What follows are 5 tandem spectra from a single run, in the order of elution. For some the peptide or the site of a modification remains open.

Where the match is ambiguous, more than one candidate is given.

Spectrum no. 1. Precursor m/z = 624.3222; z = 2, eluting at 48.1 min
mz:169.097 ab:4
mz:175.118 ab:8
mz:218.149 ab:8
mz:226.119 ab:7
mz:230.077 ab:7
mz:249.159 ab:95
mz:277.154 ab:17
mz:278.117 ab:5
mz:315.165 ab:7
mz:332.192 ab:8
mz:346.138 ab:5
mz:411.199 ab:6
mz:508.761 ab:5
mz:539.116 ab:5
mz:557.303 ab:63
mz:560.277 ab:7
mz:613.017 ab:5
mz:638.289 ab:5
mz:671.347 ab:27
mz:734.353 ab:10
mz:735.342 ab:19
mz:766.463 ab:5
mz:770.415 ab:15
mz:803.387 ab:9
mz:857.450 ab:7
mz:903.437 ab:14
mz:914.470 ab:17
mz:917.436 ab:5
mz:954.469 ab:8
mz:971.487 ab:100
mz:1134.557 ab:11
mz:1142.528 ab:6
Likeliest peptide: LYGGSVNPQNAK
P(correct): 0.99
Alternative assignments: none
Theoretical neutral mass: 1246.6306 Da; Precursor mass error: -0.6 ppm; Intensity explained: 76%; Backbone bonds with an ion: 9 of 11; Source protein: Triosephosphate isomerase (tpiA, O66686); Residues: 206-217
Peak annotations: 218.149 [y2], 226.119 [int PQ], 249.159 [a2], 277.154 [b2], 315.165 [y3-NH3], 332.192 [y3], 411.199 [int PQNA], 557.303 [y5], 671.347 [y6], 770.415 [y7], 857.450 [y8], 914.470 [y9], 954.469 [y10-NH3], 971.487 [y10], 1134.557 [y11]

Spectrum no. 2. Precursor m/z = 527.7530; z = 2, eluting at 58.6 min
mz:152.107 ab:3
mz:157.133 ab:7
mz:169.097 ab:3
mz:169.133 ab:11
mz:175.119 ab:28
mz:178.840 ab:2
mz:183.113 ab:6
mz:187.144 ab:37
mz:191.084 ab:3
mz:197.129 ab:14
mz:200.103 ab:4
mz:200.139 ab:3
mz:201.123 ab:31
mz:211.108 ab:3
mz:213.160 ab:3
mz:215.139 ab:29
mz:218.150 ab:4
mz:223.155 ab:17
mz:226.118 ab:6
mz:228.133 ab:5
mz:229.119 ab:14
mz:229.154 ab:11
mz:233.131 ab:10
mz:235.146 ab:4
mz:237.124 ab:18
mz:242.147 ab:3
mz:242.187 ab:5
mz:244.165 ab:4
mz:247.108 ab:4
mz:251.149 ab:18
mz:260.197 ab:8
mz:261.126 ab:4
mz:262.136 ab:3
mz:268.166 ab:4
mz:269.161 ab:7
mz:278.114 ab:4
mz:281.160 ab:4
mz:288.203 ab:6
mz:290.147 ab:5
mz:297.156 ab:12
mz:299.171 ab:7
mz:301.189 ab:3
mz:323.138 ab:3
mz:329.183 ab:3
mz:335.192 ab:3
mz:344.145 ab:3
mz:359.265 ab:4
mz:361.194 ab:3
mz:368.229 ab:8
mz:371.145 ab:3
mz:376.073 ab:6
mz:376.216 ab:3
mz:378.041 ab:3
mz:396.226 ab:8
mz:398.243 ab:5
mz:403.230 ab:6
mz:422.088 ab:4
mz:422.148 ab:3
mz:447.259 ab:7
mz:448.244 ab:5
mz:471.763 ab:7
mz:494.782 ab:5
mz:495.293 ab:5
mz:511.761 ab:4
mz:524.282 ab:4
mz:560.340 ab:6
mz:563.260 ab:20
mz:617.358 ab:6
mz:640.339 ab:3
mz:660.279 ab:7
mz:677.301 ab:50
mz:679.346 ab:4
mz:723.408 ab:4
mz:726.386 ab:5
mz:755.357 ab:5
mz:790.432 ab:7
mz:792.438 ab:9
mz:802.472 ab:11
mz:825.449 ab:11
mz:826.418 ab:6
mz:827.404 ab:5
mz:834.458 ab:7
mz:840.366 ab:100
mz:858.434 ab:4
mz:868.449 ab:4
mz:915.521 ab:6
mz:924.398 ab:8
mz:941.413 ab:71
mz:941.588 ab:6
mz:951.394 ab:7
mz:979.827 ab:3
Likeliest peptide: ITYNC(+57.02)LDR
P(correct): 0.99
Alternative assignments: none
Theoretical neutral mass: 1053.4913 Da; Precursor mass error: +0.1 ppm; Intensity explained: 48%; Backbone bonds with an ion: 7 of 7; Source protein: Propionate--CoA ligase (acs, O67872); Residues: 80-87
Peak annotations: 175.119 [y1], 187.144 [a2], 197.129 [b2-H2O], 201.123 [int LD-CO], 215.139 [b2], 229.119 [int LD], 278.114 [int YN], 290.147 [y2], 403.230 [y3], 563.260 [y4], 660.279 [y5-NH3], 677.301 [y5], 840.366 [y6], 941.413 [y7]

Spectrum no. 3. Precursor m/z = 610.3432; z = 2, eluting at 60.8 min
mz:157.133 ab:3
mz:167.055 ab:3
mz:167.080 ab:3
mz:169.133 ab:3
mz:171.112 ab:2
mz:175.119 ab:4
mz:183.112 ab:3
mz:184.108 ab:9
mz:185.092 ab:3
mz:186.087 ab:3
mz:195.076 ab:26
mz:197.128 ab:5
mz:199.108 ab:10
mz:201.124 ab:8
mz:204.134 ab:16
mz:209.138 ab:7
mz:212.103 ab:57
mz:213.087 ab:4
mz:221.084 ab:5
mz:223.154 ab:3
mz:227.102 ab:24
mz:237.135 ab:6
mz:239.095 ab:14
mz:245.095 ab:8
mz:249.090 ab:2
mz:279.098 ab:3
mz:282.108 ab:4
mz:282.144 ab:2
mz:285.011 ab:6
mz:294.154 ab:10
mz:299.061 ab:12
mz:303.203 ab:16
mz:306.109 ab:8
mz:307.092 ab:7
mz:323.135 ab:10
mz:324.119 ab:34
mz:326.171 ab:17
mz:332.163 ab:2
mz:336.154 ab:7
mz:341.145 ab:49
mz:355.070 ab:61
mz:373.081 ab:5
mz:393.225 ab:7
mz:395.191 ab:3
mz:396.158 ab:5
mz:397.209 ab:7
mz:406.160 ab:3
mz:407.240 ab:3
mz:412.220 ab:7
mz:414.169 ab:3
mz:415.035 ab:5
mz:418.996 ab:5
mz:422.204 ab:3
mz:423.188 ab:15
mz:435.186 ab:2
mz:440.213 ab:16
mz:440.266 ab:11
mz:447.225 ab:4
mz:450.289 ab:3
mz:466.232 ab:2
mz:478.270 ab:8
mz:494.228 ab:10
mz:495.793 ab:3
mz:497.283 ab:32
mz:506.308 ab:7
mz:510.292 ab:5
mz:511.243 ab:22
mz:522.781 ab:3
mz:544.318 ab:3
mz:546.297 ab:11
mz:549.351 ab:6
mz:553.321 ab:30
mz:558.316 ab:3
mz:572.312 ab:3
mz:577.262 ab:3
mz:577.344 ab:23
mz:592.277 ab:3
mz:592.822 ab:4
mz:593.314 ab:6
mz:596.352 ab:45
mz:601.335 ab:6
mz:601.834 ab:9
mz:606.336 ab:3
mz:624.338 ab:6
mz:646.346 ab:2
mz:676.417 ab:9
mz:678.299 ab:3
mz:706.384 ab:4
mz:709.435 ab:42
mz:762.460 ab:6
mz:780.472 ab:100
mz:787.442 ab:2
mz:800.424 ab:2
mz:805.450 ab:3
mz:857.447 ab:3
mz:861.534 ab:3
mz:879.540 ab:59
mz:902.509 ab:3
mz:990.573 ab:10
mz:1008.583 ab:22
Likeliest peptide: NPEVAIVGHVGK
P(correct): 0.99
Alternative assignments: none
Theoretical neutral mass: 1218.6721 Da; Precursor mass error: -0.2 ppm; Intensity explained: 67%; Backbone bonds with an ion: 10 of 11; Source protein: Metallophosphoesterase TT1561-like domain-containing protein (aq_1956, O67769); Residues: 212-223
Peak annotations: 171.112 [int VA], 184.108 [a2], 195.076 [b2-NH3], 199.108 [int PE-CO], 204.134 [y2], 209.138 [int HV-CO], 212.103 [b2], 227.102 [int PE], 237.135 [int HV], 294.154 [int VGH], 303.203 [y3], 323.135 [b3-H2O], 324.119 [b3-NH3], 326.171 [int PEV], 341.145 [b3], 393.225 [int VGHV], 397.209 [int PEVA], 407.240 [int IVGH], 412.220 [a4], 422.204 [b4-H2O], 423.188 [b4-NH3], 440.213 [b4], 440.266 [y4], 494.228 [b5-NH3], 495.793 [y10-H2O^2], 497.283 [y5], 510.292 [int PEVAI], 544.318 [y11-H2O^2], 553.321 [y11^2], 596.352 [y6], 601.335 [p-H2O^2], 601.834 [p-NH3^2], 624.338 [b6], 709.435 [y7], 780.472 [y8], 879.540 [y9], 990.573 [y10-H2O], 1008.583 [y10]

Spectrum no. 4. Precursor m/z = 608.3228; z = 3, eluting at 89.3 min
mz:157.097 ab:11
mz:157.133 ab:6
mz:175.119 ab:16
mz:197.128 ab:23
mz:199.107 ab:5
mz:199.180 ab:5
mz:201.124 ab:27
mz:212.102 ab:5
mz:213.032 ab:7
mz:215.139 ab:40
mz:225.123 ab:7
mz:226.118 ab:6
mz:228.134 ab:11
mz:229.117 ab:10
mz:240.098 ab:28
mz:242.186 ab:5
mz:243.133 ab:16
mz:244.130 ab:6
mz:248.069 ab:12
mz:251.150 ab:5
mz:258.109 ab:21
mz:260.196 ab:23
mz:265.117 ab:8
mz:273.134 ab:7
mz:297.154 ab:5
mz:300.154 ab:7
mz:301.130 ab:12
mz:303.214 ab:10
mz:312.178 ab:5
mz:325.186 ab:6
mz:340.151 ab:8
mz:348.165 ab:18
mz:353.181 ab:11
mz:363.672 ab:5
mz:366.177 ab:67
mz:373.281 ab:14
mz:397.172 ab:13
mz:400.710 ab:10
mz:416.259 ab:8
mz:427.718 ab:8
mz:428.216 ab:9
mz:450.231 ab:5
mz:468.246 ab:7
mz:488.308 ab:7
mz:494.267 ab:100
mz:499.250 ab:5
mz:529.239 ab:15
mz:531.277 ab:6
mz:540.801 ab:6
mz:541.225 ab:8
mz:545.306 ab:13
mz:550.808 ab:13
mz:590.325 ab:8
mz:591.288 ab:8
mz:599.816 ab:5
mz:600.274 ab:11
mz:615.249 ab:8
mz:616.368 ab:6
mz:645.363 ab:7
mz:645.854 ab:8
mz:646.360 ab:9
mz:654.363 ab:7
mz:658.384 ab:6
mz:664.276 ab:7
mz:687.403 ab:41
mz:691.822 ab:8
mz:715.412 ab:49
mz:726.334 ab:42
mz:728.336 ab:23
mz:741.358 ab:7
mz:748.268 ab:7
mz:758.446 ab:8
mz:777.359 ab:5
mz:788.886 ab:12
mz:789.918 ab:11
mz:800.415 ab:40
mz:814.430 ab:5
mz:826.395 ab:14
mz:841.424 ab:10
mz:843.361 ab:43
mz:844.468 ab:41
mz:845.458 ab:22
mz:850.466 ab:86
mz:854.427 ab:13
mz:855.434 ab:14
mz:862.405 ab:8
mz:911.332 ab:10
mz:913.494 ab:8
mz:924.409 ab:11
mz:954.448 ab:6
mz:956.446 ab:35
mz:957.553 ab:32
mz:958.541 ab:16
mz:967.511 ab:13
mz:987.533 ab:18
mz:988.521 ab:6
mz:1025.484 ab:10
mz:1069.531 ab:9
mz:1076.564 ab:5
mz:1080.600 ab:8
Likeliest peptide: EIDGVQ(+0.98)VIIKPGMEHR isolated at M+1
P(correct): 0.80
Alternative assignments: EIDGVQVIIKPGMEHR isolated at M+2 - 0.10
Deamidation and a 13C precursor both add about 1 Da.
Source protein: Probable 2,3-bisphosphoglycerate-independent phosphoglycerate mutase (apgM, O66820); Residues: 146-161
Peak annotations, taking the likeliest candidate: 175.119 [y1], 215.139 [a2], 225.123 [b2-H2O], 243.133 [b2], 312.178 [y2], 340.151 [b3-H2O], 363.672 [y6^2], 397.172 [b4-H2O], 427.718 [y7^2], 428.216 [y7^2 iso1], 540.801 [y9^2], 645.854 [y11-H2O^2], 646.360 [y11-H2O^2 iso1], 726.334 [y6], 854.427 [y7], 855.434 [b8], 967.511 [y8], 1080.600 [y9]

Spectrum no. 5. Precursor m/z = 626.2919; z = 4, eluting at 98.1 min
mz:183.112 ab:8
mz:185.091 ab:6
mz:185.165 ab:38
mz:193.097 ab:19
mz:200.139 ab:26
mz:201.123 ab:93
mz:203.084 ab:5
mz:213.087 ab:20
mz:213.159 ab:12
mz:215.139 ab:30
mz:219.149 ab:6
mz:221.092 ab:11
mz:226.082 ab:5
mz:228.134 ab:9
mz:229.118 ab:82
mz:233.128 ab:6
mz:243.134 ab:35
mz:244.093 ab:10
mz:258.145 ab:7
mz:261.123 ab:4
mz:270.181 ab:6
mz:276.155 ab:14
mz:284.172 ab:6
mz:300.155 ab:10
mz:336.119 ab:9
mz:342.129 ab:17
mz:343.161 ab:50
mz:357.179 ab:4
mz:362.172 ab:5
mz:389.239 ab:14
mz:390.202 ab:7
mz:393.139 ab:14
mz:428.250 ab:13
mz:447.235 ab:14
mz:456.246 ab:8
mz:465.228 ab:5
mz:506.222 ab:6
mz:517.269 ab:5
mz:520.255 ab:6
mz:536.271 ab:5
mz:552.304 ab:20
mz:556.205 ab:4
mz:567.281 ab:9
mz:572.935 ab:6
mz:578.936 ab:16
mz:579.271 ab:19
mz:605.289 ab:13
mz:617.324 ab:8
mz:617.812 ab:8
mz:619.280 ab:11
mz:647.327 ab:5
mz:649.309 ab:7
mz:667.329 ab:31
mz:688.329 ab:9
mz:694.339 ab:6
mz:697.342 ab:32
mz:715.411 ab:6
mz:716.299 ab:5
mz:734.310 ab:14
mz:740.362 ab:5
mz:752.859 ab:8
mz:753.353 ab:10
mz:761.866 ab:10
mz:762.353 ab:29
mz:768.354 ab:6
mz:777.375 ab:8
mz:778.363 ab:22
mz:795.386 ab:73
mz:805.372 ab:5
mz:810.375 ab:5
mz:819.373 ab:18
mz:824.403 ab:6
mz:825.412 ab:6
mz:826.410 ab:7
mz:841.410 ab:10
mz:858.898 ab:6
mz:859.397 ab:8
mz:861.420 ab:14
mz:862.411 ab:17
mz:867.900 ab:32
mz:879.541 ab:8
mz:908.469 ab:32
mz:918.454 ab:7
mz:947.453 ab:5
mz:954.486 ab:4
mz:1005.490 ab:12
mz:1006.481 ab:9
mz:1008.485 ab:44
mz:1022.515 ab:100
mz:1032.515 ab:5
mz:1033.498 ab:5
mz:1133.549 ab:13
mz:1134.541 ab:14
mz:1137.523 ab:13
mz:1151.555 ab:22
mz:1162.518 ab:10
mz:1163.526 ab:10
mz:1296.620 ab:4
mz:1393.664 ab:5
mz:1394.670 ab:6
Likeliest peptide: VIGYGDYPDEPYTGIKN(+0.98)GDYHK
P(correct): 0.98
Alternative assignments: none
Theoretical neutral mass: 2501.1387 Da; Precursor mass error: -0.1 ppm; Intensity explained: 27%; Backbone bonds with an ion: 15 of 21; Source protein: Hydrogenase large subunit (mbhL1, O66895); Residues: 309-330
Peak annotations: 185.165 [a2], 213.159 [b2], 270.181 [b3], 284.172 [y2], 336.119 [int YGD], 342.129 [int PDE], 362.172 [int PYT], 393.139 [int GYGD], 447.235 [y3], 465.228 [y12^3], 567.281 [y10^2], 578.936 [y15^3], 579.271 [y15^3 iso1], 605.289 [b6], 619.280 [y5], 688.329 [y12-H2O^2], 697.342 [y12^2], 716.299 [y6-H2O], 734.310 [y6], 740.362 [a7], 752.859 [y13-H2O^2], 753.353 [y13-NH3^2], 761.866 [y13^2], 768.354 [b7], 810.375 [y14-H2O^2], 819.373 [y14^2], 858.898 [y15-H2O^2], 859.397 [y15-NH3^2], 862.411 [y7], 867.900 [y15^2], 1032.515 [y9], 1133.549 [y10], 1296.620 [y11], 1393.664 [y12], 1394.670 [y12 iso1]

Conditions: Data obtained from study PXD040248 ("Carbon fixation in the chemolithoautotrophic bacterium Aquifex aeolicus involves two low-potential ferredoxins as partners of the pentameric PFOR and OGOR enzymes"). Organism(s): Aquifex aeolicus. Recorded for this sample: strain: VF5; material: cells; medium: SME mineral medium with thiosulfate under H2/CO2; time: late exponential phase; extract: total protein extract (5% SDS), S-Trap digestion. The proteins underwent trypsin digestion. Fragmentation by HCD; spectra measured on Q Exactive.